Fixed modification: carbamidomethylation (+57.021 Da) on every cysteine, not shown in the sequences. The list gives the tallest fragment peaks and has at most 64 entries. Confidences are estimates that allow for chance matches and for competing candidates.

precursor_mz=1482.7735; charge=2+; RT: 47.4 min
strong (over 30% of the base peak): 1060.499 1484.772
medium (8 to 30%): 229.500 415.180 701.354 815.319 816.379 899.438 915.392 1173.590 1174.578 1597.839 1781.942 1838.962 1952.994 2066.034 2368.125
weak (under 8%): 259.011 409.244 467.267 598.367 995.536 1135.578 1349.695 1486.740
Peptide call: GASVGILDADINGPSLPTLLPFDYEYVK (90%)
Chemical formula: C137H210N30O43
Theoretical neutral mass: 2963.5168 Da
Bond coverage: 12 of 27
Neutral mass: 2963.532 Da
Annotation:
409.24	y3
701.35	y5
816.38	y6
1060.50	y8
1173.59	y9
1484.77	y12
1597.84	y13
1781.94	y15
1838.96	y16
1952.99	y17
598.37	b7
899.44	b10
467.27	b6-H2O

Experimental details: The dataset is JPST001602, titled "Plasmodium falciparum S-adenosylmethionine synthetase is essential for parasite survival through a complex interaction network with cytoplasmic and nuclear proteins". The sample: organism: Plasmodium falciparum; strain: NF54; extract: streptavidin pull-down of biotinylated proteins; method: nanoLC-MS/MS Orbitrap Exploris 480 DDA positive mode. Peptides were generated by digestion with trypsin. Fragmentation: HCD.